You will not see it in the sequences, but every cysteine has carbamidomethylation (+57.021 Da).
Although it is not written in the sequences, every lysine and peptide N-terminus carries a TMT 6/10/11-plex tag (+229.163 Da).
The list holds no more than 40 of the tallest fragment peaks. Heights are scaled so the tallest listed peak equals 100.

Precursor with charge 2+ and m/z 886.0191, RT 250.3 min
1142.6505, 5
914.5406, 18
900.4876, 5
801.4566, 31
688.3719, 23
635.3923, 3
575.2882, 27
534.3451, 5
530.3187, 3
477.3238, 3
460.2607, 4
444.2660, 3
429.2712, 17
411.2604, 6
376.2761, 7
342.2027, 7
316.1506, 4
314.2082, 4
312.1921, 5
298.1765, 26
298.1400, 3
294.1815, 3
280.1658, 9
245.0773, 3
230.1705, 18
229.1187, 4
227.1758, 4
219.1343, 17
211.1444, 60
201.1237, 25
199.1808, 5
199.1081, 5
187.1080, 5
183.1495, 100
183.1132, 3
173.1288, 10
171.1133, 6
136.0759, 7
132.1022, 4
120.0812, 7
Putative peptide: TEDLLLLDVTPLSL [almost certain, 99%]
Molecular formula: C78[13C]4H140N15[15N]O26
Calculated monoisotopic mass: 1770.0229 Da
Matched intensity: 51%
Bonds covered: 10 of 13
Ion assignments: 132.1022 [y1] | 201.1237 [y2-18] | 219.1343 [y2] | 230.1705 [whole tag] | 280.1658 [int VTP-18] | 294.1815 [int TPL-18] | 298.1400 [int DVT-18] | 298.1765 [int VTP] | 312.1921 [int TPL] | 314.2082 [y3-18] | 316.1506 [int DVT] | 342.2027 [int DLL] | 411.2604 [y4-18] | 429.2712 [y4] | 460.2607 [b2] | 530.3187 [y5] | 575.2882 [b3] | 688.3719 [b4] | 801.4566 [b5] | 914.5406 [b6] | 1142.6505 [b8]

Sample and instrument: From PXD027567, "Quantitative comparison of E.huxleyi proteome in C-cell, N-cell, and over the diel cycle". The sample derives from Emiliania huxleyi. The proteins were cleaved with trypsin. The fragmentation method was HCD, and the measurements were made on Q Exactive HF.